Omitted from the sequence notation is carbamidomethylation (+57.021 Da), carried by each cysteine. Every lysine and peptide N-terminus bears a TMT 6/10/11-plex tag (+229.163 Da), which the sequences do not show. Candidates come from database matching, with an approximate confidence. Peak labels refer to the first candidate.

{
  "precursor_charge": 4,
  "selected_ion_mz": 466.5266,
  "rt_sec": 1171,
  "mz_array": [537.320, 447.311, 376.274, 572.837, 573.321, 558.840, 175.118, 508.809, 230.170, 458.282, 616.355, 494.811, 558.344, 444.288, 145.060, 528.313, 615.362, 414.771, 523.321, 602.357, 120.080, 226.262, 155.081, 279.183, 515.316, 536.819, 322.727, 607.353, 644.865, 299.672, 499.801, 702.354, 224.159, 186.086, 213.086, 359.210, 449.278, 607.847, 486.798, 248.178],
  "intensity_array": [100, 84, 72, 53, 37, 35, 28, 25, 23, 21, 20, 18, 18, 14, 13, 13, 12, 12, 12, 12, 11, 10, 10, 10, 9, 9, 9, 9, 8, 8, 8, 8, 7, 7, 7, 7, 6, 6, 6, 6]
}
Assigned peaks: int(SG) = 145.06, int(GP) = 155.08, int(GQ) = 186.09, y_2^2+ = 224.16, tag ion = 230.17, b_2^2+ = 322.73, y_1 = 376.27, b_4^2+ = 414.77, y_2 = 447.31, b_5-18^2+ = 449.28, b_5^2+ = 458.28, b_6-18^2+ = 499.80, b_6^2+ = 508.81, b_7-18^2+ = 528.31, b_7^2+ = 537.32, y_3-17 = 558.34, b_8^2+ = 572.84, b_9-18^2+ = 607.35, b_9-17^2+ = 607.85, y_4-17 = 615.36, b_9^2+ = 616.36, b_10^2+ = 644.87
Proposed sequence: KGPSSTGASGQAK
Assignment confidence: 99%
Other possibilities: n/a
Elemental formula: C71[13C]12H142N19[15N]3O25
Monoisotopic mass: 1862.0830 Da
Matched intensity: 68%
Bonds covered: 10 of 12
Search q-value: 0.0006
Source protein: SAFB-like transcription modulator (SLTM, Q9NWH9)
Position in protein: 340-352
Species: Homo sapiens
Order not fixed by the main ion series: K1-G2, P3-S4

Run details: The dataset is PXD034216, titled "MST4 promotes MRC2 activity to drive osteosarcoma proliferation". The specimen is from Homo sapiens. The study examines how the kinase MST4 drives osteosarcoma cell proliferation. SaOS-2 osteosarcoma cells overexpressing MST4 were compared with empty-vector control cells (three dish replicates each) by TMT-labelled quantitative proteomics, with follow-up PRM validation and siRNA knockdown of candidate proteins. Experimental condition: strain: SaOS-2; material: osteosarcoma cells; tmt mix: MST4 overexpression and empty vector control, three replicates each. The peptides result from digestion with trypsin. Instrument used: Orbitrap Fusion. Fragmentation used: HCD.